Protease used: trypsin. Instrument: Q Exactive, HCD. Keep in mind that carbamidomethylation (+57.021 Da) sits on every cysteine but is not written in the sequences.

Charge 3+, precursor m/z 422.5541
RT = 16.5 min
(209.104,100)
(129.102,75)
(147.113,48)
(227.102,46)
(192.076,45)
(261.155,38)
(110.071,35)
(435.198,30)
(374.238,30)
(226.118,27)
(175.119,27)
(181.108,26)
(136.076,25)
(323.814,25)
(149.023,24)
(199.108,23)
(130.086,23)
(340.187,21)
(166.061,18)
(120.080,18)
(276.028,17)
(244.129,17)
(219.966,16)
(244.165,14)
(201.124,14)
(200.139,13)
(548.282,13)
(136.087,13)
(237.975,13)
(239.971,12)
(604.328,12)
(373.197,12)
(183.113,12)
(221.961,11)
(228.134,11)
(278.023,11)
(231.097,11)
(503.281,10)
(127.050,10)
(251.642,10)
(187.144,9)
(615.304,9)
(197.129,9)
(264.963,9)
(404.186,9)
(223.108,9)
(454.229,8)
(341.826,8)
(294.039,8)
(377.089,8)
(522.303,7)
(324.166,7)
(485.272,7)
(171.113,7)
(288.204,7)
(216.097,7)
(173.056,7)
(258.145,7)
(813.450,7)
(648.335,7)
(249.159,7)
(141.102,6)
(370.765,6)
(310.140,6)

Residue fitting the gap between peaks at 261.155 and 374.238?
gap=113.083; residue=leucine or isoleucine (L/I); residue mass=113.084

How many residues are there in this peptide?
11 residues long.

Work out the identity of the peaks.
147.113: y1; 261.155: y2; 374.238: y3; 503.281: y4; 604.328: y5; 209.104: b2; 435.198: b4; 548.282: b5; 129.102: y1-H2O; 130.086: y1-NH3; 244.129: y2-NH3; 485.272: y4-H2O; 813.450: y7-H2O; 181.108: a2; 340.187: int PEL; 454.229: int PELN; 110.071: imm H

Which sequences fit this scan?
AHPELNTELNK - 99%

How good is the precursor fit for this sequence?
The calculated m/z comes out at 422.5543, for an error of -0.5 ppm.

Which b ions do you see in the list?
b2, b4 and b5.